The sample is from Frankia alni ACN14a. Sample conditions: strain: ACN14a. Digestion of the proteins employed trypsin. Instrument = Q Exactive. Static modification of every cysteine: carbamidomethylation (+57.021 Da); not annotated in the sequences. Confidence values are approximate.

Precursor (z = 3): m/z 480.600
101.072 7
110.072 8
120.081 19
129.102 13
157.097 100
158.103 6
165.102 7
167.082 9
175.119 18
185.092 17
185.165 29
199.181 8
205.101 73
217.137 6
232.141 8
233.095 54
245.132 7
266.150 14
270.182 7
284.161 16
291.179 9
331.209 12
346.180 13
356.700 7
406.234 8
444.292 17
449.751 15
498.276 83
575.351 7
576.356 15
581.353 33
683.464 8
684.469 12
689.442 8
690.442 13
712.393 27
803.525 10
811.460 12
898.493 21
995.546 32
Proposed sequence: TMLVPSVMHIVGR - 0.99
Modifications: none
Explained intensity: 82%
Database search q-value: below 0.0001
Organism: Frankia alni
Observed mass: 1438.778 Da
Residues the ladder does not order: T1-M2
Fragment matches: 175.119 -> y(1) | 232.141 -> y(2) | 331.209 -> y(3) | 444.292 -> y(4) | 581.353 -> y(5) | 291.179 -> y(5)(2+) | 712.393 -> y(6) | 356.700 -> y(6)(2+) | 811.460 -> y(7) | 406.234 -> y(7)(2+) | 898.493 -> y(8) | 449.751 -> y(8)(2+) | 995.546 -> y(9) | 498.276 -> y(9)(2+) | 233.095 -> b(2) | 346.180 -> b(3) | 205.101 -> a(2) | 129.102 -> int VG-CO | 157.097 -> int VG | 167.082 -> int PS-H2O | 185.092 -> int PS | 217.137 -> int ML-CO | 245.132 -> int ML | 266.150 -> int VPS-H2O | 270.182 -> int IVG | 284.161 -> int VPS | 110.072 -> imm. H | 158.103 -> int VG+i